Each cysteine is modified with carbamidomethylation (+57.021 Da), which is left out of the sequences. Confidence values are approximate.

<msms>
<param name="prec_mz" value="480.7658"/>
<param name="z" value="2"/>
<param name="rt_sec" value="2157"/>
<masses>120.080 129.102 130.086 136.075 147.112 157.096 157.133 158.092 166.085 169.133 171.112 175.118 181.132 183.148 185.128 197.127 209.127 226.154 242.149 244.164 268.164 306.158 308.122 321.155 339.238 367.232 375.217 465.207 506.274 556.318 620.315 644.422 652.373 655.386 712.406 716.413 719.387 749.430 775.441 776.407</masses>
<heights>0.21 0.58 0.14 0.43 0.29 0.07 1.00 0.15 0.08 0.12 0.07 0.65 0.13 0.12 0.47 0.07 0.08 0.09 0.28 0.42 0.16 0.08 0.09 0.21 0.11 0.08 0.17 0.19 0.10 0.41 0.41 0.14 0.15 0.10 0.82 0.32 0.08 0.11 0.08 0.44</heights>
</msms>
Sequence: ALGVNAM[+15.9949]LR (confident, 99%)
PTMs: oxidation on M7; Precursor mass error: -5.4 ppm; Bond coverage: 5 of 8; Neutral mass: 959.517 Da
Peaks accounted for: 157.133 = a2; 712.406 = y7-CH4SO; 175.118 = y1; 185.128 = b2; 776.407 = y7; 556.318 = y5-CH4SO; 620.315 = y5; 242.149 = b3; 158.092 = y1-NH3; 506.274 = y4; 655.386 = y6-CH4SO; 719.387 = y6

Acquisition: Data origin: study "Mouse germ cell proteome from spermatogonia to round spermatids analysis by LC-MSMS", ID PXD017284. The sample comes from Mus musculus. Protease: trypsin. Peptides were fragmented with HCD and the spectra were recorded on Q Exactive HF.